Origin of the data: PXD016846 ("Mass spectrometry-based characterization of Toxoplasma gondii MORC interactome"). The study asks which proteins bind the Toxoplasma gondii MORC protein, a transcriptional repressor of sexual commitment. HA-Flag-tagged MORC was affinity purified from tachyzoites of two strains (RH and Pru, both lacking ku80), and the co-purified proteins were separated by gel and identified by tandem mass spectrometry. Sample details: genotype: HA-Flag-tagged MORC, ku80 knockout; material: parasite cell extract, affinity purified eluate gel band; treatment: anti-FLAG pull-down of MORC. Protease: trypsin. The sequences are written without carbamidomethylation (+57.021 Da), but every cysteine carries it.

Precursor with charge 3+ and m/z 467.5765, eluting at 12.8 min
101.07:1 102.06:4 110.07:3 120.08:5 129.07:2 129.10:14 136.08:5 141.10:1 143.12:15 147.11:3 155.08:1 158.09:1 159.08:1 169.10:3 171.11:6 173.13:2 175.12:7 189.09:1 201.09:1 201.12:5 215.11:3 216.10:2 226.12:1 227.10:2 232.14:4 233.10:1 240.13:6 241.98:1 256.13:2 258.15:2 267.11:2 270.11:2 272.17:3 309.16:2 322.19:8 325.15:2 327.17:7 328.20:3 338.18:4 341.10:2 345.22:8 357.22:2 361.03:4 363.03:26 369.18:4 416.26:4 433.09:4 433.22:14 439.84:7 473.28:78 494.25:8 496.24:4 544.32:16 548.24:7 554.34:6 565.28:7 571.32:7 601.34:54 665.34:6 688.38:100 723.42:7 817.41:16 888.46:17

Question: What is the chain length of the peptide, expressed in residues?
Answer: The peptide has 16 residues.

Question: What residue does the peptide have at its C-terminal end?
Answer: Arginine, R.

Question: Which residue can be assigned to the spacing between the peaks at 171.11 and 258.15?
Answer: Between the peaks lies a gap of 87.04, matching serine (S), for which the residue mass is 87.03.

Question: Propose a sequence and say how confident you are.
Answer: VASSPAAESGAGALGR (confidence 99%)

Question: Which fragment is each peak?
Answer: y1 = 175.12, y2 = 232.14, y3 = 345.22, y4 = 416.26, y5 = 473.28, y6 = 544.32, y7 = 601.34, y8 = 688.38, y9 = 817.41, y10 = 888.46, b2 = 171.11, b3 = 258.15, y1-NH3 = 158.09, y2-NH3 = 215.11, y3-NH3 = 328.20, b3-H2O = 240.13, b4-H2O = 327.17, a2 = 143.12, internal GA-CO = 101.07, internal GA = 129.07, internal PA-CO = 141.10, internal AS = 159.08, internal PA = 169.10, internal AE = 201.09, internal SGA = 216.10, internal SPA = 256.13, internal PAAE = 369.18, imm. E = 102.06

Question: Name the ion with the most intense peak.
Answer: m/z 688.38 = y8; the last 8 residues (SGAGALGR), charge 1+.

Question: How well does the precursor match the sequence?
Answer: Calc. m/z 467.5758, error +1.5 ppm.

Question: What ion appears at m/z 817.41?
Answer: The ion y9 accounts for m/z 817.41: the last 9 residues (ESGAGALGR), charge 1+.

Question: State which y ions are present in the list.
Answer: y1, y2, y3, y4, y5, y6, y7, y8, y9 and y10.